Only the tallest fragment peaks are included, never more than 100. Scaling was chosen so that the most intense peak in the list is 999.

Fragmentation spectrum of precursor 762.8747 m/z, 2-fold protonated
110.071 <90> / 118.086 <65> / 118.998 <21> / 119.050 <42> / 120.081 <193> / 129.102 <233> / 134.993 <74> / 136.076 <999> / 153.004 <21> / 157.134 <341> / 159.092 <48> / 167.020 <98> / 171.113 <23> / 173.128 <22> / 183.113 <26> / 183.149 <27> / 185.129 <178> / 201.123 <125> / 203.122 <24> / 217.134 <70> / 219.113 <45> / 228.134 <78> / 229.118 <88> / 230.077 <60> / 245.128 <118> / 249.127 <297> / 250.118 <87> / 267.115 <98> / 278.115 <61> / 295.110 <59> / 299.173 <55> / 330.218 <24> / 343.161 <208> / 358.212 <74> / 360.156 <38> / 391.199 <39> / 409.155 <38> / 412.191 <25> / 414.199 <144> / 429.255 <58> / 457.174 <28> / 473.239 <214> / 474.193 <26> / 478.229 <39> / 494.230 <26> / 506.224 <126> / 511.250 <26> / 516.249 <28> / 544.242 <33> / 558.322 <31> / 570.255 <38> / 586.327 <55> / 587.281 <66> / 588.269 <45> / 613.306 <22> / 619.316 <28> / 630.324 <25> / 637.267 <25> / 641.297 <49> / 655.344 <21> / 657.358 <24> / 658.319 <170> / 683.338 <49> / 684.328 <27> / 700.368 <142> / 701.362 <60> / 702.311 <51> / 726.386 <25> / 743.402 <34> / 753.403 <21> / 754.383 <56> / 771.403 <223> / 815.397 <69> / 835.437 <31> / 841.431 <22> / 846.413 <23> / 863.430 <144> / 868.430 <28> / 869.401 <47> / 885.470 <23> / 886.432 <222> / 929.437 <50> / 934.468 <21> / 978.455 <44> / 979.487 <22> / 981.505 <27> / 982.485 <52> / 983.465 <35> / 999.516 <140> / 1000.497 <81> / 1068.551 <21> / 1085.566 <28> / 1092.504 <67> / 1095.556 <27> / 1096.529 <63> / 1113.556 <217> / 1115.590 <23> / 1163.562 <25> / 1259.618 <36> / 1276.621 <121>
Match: AINDPFIDLNYMV
Assignment confidence: high
Alternatives: -
Formula: C70H105N15O21S
Calculated monoisotopic mass: 1523.7330 Da
Intensity explained: 70%
Bond coverage: 11 of 12
Source protein: Glyceraldehyde-3-phosphate dehydrogenase (GAPDH, P04406)
Residues whose order the peaks leave open: A1-I2
Fragment matches: {"118.09": "y1+", "249.13": "y2+", "412.19": "y3+", "185.13": "b2+", "299.17": "b3+", "414.20": "b4+", "511.25": "b5+", "658.32": "b6+", "771.40": "b7+", "886.43": "b8+", "999.52": "b9+", "1113.56": "b10+", "1276.62": "b11+", "494.23": "b5-NH3+", "641.30": "b6-NH3+", "754.38": "b7-NH3+", "869.40": "b8-NH3+", "981.51": "b9-H2O+", "982.49": "b9-NH3+", "1095.56": "b10-H2O+", "1096.53": "b10-NH3+", "157.13": "a2+", "630.32": "a6+", "1085.57": "a10+", "201.12": "internal ID-CO", "217.13": "internal PF-CO", "228.13": "internal IN", "229.12": "internal ID", "230.08": "internal ND", "245.13": "internal PF", "250.12": "internal NY-CO", "267.12": "internal YM-CO", "278.12": "internal NY", "295.11": "internal YM", "343.16": "internal IND", "358.21": "internal PFI", "360.16": "internal DPF", "391.20": "internal LNY", "409.16": "internal NYM", "473.24": "internal DPFI", "506.22": "internal DLNY", "586.33": "internal PFIDL", "700.37": "internal PFIDLN", "120.08": "F immonium", "136.08": "Y immonium"}

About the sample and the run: Organisms in this study: Escherichia coli and Homo sapiens. Recorded for this sample: strain: A549; material: cells. Sample preparation did not include digestion with a protease. Measured on Orbitrap Exploris 480 (HCD).